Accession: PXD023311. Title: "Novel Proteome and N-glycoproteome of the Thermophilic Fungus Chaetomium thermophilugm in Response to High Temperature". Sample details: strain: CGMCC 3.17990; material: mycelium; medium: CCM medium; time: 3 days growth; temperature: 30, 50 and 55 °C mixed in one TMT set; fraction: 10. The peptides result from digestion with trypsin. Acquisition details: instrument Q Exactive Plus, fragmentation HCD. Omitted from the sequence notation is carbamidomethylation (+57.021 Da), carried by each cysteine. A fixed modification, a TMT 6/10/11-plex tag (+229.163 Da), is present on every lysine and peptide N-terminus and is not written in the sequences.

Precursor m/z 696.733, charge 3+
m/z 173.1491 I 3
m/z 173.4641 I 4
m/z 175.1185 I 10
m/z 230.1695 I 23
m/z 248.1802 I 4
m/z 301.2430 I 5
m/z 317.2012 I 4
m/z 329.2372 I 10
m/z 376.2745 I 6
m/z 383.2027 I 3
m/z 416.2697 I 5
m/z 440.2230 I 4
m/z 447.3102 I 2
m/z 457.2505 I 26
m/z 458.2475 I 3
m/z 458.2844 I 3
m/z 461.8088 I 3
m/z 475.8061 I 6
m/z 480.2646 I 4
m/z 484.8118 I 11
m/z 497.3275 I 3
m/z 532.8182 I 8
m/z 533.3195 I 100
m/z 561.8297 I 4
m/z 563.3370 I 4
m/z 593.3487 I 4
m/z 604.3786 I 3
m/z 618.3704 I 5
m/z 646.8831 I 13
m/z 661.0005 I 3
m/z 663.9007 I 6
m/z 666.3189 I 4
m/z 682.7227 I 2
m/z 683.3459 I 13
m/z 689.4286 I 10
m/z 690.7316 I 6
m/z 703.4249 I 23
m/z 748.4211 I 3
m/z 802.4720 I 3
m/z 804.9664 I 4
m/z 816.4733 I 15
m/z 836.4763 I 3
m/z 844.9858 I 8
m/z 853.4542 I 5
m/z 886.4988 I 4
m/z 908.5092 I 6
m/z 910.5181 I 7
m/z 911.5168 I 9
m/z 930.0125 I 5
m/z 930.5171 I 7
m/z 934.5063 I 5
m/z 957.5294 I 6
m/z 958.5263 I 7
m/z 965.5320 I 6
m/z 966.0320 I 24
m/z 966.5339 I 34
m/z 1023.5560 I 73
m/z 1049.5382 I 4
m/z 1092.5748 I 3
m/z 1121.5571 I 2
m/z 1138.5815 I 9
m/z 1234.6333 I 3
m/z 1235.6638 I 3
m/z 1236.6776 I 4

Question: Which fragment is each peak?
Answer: 175.12 y1 +R | 457.25 y4 +GPQ | 683.35 y6 +PE | 853.45 y8 +GL | 966.53 y9 +L | 1023.56 y10 +G | 1138.58 y11 +N(deam) | 748.42 y12++ +K | 804.97 y13++ +I | 886.50 y14++ +Y | 317.20 b1 +S | 480.26 b2 +Y | 593.35 b3 +I | 475.81 b4++ +K | 533.32 b5++ +N(deam) | 561.83 b6++ +G | 618.37 b7++ +L | 646.88 b8++ +G | 703.42 b9++ +L | 816.47 b11++ +PE | 844.99 b12++ +G | 957.53 b14++ +PQ | 383.20 y3-NH3 | 440.22 y4-NH3 | 666.32 y6-NH3 | 1121.56 y11-NH3 | 836.48 b12-NH3++ | 690.73 parent-H2O+++ | 230.17 intact tag

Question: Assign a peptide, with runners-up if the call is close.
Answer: SYIKN(deam)GLGLPEGPQR (high)

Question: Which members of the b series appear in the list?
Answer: b1, b2, b3, b4, b5, b6, b7, b8, b9, b11, b12 and b14.